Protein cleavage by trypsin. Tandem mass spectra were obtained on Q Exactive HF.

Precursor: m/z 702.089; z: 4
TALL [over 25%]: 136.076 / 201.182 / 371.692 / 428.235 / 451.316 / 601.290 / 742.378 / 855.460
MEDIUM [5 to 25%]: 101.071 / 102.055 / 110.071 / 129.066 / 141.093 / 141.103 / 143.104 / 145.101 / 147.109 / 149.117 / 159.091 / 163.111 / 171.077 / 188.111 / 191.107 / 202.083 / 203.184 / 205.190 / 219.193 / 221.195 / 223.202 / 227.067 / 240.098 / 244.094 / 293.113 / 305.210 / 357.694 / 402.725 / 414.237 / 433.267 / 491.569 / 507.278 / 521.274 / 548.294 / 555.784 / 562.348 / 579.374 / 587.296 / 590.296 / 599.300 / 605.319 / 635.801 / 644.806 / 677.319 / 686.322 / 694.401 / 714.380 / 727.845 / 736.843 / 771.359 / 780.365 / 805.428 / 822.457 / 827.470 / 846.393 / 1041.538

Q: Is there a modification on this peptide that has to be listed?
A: Yes, specifically an iTRAQ 8-plex tag on the N-terminus, carbamidomethylation on C7 and an iTRAQ 8-plex tag on K18.

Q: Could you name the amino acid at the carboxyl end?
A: K, that is, lysine.

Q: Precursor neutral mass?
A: 2804.327 Da, found by subtracting 1.00728 from the m/z and multiplying the difference by 4.

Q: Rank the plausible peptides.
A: (+304.21)-QDGHLWC(+57.02)STTSNYEQDQK(+304.21)
Confidence in the match: confident

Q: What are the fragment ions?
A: 451.316 y1 +K(+304.21); 579.374 y2 +Q; 694.401 y3 +D; 822.457 y4 +Q; 433.267 b1 +(+304.21)-Q; 548.294 b2 +D; 605.319 b3 +G; 742.378 b4 +H; 371.692 b4^2+; 855.460 b5 +L; 428.235 b5^2+; 1041.538 b6 +W; 521.274 b6^2+; 601.290 b7^2+ +C(+57.02); 644.806 b8^2+ +S; 846.393 b12^2+; 562.348 y2-17; 805.428 y4-17; 402.725 y4-18^2+; 635.801 b8-18^2+; 686.322 b9-18^2+; 736.843 b10-18^2+; 780.365 b11-18^2+; 714.380 a4; 827.470 a5; 202.083 int. SN; 244.094 int. QD; 293.113 int. YE; 101.071 Q immonium; 102.055 E immonium; 110.071 H immonium; 136.076 Y immonium; 159.091 W immonium; 305.210 intact tag

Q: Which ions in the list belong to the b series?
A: b1, b2, b3, b4, b5, b6, b7, b8 and b12.